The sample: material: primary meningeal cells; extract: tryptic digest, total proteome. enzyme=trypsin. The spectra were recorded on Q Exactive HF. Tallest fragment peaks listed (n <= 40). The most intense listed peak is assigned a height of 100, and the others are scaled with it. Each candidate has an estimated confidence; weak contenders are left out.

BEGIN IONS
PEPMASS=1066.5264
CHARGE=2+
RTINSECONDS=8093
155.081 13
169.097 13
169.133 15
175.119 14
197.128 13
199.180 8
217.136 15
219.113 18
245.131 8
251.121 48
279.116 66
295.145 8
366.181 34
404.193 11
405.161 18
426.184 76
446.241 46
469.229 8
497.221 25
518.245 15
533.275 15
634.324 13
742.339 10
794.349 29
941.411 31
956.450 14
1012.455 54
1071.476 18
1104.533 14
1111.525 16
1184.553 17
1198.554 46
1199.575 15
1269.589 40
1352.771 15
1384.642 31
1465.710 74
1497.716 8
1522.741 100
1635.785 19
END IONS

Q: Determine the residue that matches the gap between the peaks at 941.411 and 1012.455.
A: That is a gap of 71.044, so it matches alanine (A) (residue mass 71.037).

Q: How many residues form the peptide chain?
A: It has 20 residues.

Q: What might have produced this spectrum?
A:
1. MFFALGPVASVAFC(cam)TSPMAK [very high, 99%]

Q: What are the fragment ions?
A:
446.241 y4
533.275 y5
634.324 y6
794.349 y7
941.411 y8
1012.455 y9
1111.525 y10
1198.554 y11
1269.589 y12
1465.710 y14
1522.741 y15
279.116 b2
426.184 b3
497.221 b4
251.121 a2
469.229 a4
155.081 GP internal
169.133 PV-CO internal
197.128 PV internal
219.113 FA internal
295.145 FF internal
366.181 FFA internal

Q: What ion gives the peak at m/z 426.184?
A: m/z 426.184 corresponds to b3, i.e. the first 3 residues (MFF), charge 1+.

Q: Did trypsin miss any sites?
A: No, none.

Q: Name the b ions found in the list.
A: b2, b3 and b4.